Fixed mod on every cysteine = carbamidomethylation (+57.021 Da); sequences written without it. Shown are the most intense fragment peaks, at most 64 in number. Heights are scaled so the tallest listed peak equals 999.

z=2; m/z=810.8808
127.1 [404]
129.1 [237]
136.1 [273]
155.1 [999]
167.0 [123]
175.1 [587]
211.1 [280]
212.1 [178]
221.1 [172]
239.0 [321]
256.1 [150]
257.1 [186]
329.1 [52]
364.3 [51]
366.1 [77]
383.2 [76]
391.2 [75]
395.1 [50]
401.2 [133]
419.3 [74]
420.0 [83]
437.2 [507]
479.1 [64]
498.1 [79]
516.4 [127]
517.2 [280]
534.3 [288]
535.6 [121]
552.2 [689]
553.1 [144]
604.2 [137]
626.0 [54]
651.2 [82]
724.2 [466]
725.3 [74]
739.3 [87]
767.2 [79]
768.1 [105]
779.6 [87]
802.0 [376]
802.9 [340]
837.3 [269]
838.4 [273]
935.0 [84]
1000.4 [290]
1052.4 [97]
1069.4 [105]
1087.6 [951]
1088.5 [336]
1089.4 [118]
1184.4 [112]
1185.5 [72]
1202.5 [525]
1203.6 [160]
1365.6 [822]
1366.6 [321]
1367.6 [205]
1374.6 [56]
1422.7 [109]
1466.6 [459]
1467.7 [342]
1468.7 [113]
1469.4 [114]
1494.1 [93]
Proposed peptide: [+26.0157]-KTYDSYLGDDYVR
How sure: 90%
Backbone bonds with an ion: 10 of 12
Protein: Serotransferrin (TF, Q29443)
Protein positions: 670-682
Protein's organism: Bos taurus
Ion assignments: 127.1: a1, 136.1: immonium Y, 155.1: b1, 175.1: y1, 239.0: b2-NH3, 256.1: b2, 257.1: y2-NH3, 391.2: a3, 401.2: b3-H2O, 437.2: y3, 517.2: b4-NH3, 534.3: b4 or y4-H2O, 552.2: y4, 553.1: y4 13C, 604.2: b5-NH3, 724.2: y6, 725.3: y6 13C, 767.2: b6-NH3, 802.0: precursor-H2O(2+), 837.3: y7, 1000.4: y8, 1052.4: b9-NH3, 1069.4: b9, 1087.6: y9, 1088.5: y9 13C, 1184.4: b10, 1202.5: y10, 1203.6: y10 13C, 1365.6: y11, 1366.6: y11 13C, 1466.6: y12, 1467.7: y12 13C

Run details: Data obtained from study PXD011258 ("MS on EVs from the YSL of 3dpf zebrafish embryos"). The biological source of the sample is Danio rerio. The protein sample was treated with trypsin for digestion. These are HCD spectra acquired on LTQ Orbitrap. MS2 resolution: low (0.5 m/z tolerance).